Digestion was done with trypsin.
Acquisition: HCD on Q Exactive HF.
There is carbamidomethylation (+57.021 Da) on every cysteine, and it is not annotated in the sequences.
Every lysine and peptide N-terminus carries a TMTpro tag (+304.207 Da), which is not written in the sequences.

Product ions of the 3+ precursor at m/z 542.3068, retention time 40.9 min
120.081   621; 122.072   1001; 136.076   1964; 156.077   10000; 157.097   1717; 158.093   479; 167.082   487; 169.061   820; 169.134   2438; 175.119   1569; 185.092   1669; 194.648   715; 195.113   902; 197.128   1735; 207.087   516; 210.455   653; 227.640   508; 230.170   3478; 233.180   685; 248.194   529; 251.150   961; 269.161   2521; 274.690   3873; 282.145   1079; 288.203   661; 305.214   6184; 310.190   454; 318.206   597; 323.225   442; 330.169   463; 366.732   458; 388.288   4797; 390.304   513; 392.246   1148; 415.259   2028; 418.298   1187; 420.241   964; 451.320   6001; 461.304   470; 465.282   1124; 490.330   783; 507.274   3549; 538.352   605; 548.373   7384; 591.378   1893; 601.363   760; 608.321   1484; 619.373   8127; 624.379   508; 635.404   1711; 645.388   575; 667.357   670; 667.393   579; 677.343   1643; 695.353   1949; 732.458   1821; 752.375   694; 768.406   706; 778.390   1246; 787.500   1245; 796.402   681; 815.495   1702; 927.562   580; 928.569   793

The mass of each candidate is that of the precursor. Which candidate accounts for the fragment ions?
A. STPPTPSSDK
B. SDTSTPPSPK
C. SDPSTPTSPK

Candidate B, SDTSTPPSPK. The number of matched b and y ions is 2 for A, 13 for B and 7 for C.

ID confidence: confident
Peak identities:
- y2²⁺, 274.69
- int PPS, 282.15
- tag ion, 305.21
- y3²⁺, 318.21
- y4²⁺, 366.73
- b1, 392.25
- y5²⁺, 415.26
- y1, 451.32
- b2, 507.27
- y2, 548.37
- b3, 608.32
- y3, 635.40
- a4, 667.36
- b4-H2O, 677.34
- b4, 695.35
- y4, 732.46
- a5, 768.41
- b5-H2O, 778.39
- b5, 796.40